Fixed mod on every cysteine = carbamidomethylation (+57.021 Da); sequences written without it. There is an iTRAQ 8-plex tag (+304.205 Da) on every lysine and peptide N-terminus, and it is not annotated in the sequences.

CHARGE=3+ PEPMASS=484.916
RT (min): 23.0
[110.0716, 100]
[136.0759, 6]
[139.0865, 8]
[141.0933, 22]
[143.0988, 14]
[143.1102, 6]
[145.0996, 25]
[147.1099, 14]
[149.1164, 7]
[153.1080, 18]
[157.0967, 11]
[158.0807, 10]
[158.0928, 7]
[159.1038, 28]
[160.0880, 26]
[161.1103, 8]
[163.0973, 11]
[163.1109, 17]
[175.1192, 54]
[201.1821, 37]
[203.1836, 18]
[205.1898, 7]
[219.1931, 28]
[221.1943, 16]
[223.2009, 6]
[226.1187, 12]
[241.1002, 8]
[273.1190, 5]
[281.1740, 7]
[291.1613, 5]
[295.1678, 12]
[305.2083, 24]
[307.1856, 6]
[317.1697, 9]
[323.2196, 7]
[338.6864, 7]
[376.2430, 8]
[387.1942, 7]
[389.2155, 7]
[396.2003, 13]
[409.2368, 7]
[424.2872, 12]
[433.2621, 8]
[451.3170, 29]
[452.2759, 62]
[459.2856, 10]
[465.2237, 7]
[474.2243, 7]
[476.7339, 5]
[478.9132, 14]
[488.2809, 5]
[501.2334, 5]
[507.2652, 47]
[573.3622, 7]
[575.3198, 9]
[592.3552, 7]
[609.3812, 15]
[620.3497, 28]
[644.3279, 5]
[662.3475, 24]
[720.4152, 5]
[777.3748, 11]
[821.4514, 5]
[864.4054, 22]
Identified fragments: y1 (175.12), y3 (389.22), y4 (488.28), y5 (575.32), y6 (662.35), y7 (777.37), y8 (864.41), y9²⁺ (501.23), b1 (452.28), b2²⁺ (295.17), b3²⁺ (338.69), b4²⁺ (396.20), y1-NH3 (158.09), y2-NH3 (273.12), y6-H2O (644.33), b4-H2O²⁺ (387.19), b6-H2O²⁺ (474.22), a1 (424.29), p-H2O³⁺ (478.91), imm(H) (110.07)
Best match: FHSDSSVVDR - very strong, 99%
PTMs: only the fixed ones; Monoisotopic mass: 1451.7312 Da; Intensity explained: 39%; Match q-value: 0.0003; From protein: Putative cubilin-like (C7M84_017099, A0A3R7PZX7); Location: 46-55; Taxon: Penaeus vannamei

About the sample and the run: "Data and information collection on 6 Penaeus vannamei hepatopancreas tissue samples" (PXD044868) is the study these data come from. The sample under study is from Penaeus vannamei. Sample details: material: hepatopancreas; treatment: white spot syndrome virus infection; time: 12 h post infection. The protease here was trypsin. The measurements were made on Q Exactive HF.